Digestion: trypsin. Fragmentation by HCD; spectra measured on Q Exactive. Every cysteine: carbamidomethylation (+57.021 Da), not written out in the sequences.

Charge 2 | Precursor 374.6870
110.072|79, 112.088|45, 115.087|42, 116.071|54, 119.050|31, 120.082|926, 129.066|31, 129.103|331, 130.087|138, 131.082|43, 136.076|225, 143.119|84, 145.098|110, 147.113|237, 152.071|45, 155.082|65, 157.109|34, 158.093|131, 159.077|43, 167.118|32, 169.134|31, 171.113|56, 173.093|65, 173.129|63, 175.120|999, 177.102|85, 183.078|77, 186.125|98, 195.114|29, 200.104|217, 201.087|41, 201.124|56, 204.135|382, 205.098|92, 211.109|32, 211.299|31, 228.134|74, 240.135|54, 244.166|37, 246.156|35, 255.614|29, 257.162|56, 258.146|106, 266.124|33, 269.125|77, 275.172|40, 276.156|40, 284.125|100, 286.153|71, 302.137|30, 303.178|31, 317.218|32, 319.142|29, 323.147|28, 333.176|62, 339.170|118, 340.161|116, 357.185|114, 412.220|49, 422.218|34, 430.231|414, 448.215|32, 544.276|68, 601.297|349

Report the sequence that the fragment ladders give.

For the precursor at m/z 374.6870 in charge state 2+, the neutral mass is 747.359 Da.

We read the y series from the C-terminus, starting from water plus a proton (19.018):
y1 147.113: +128.095 = K
y2 276.156: +129.043 = E
y3 333.176: +57.020 = G
y4 430.231: +97.055 = P
y5 544.276: +114.045 = N
y6 601.297: +57.021 = G
Whole peptide (MH+) minus the last y ion: 147.07 = F

The b series goes from the N-terminus, and its starting value is a proton (1.007):
b2 205.098: +204.091 = a gap that may be F + G (this step gives no order)
b3 319.142: +114.044 = N

Peptide: FGNPGEK | calculated mass: 747.355 Da.

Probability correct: 99%
Marked peaks: y1 +K = 147.113, y2 +E = 276.156, y3 +G = 333.176, y4 +P = 430.231, y5 +N = 544.276, y6 +G = 601.297, b2 +FG = 205.098, b3 +N = 319.142, y1-H2O = 129.103, y1-NH3 = 130.087, y2-H2O = 258.146, y4-H2O = 412.220, a2 = 177.102, internal-GNP = 269.125, internal-PGE = 284.125, immonium F = 120.082